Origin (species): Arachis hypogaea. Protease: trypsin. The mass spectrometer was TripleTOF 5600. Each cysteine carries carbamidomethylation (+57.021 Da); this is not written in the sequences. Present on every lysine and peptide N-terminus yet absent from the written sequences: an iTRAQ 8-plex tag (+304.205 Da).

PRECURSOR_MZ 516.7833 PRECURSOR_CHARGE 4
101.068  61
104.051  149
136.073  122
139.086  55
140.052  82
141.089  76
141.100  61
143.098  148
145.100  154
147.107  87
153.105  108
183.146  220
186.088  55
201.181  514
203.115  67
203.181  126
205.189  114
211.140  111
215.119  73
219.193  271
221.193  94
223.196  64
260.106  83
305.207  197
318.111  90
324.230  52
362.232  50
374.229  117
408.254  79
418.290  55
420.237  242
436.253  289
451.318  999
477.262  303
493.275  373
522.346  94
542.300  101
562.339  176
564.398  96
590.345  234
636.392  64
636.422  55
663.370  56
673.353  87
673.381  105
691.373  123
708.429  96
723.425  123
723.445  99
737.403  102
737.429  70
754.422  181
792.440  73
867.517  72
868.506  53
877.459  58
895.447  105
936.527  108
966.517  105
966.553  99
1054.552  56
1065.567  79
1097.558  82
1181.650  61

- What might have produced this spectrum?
  1) MGPTFGAMMISGQK (confidence 99%)

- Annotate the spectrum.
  {"y1": 451.318, "b2": 493.275, "b1": 436.253, "a3": 562.339, "imm M": 104.051, "b4": 691.373, "y4": 723.425, "b7": 966.517, "b6": 895.447, "b4-H2O": 673.353, "int(GAM)": 260.106, "b8": 1097.558, "a1": 408.254, "y3": 636.392, "b6-H2O": 877.459}

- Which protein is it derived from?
  Thiamine thiazole synthase, chloroplastic (THI1, A0A445DZE5), residues 302 to 315.

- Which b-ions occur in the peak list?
  b1, b2, b4, b6, b7 and b8.

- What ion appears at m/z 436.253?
  The ion b1 gives the peak at m/z 436.253; it corresponds to the first residue (M), charge 1+.